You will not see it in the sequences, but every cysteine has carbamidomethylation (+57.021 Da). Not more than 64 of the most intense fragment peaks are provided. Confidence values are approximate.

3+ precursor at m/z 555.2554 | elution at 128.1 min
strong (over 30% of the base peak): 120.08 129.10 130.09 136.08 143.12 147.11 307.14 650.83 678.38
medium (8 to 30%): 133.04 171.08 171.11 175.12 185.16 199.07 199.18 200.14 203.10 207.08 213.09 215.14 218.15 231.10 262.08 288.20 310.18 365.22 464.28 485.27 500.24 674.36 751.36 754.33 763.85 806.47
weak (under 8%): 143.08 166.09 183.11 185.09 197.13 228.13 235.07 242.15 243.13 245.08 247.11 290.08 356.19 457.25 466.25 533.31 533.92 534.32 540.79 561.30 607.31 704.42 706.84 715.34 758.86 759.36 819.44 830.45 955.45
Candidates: {"M(+15.99)SESDEYKDVVFAK": 0.99}
Modifications: oxidation on M1
Chemical formula: C72H110N16O27S
Calculated mass: 1662.7447 Da
Precursor mass error: -0.2 ppm
Cleavages seen: 11 of 13
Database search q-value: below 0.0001
Protein: Thioredoxin (TRIADDRAFT_64378, B3SC05)
Position in protein: 45-58
Peak labels:
* 120.08 = imm. F
* 129.10 = y1-18
* 130.09 = y1-17
* 136.08 = imm. Y
* 147.11 = y1
* 171.08 = b2-64
* 183.11 = y3(2+)
* 200.14 = y2-18
* 207.08 = a2
* 218.15 = y2
* 235.07 = b2
* 365.22 = y3
* 464.28 = y4
* 485.27 = y8(2+)
* 533.92 = p-64(3+)
* 540.79 = y9-18(2+)
* 607.31 = y10(2+)
* 650.83 = y11(2+)
* 678.38 = y6
* 715.34 = y12(2+)
* 758.86 = y13(2+)
* 759.36 = y13(2+) isotope
* 806.47 = y7

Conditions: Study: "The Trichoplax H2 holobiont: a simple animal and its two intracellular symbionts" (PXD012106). Organism of origin: Trichoplax sp. H2. Experimental condition: material: whole animals. Proteolytic enzyme: trypsin. Precursors were fragmented using HCD; instrument: Q Exactive.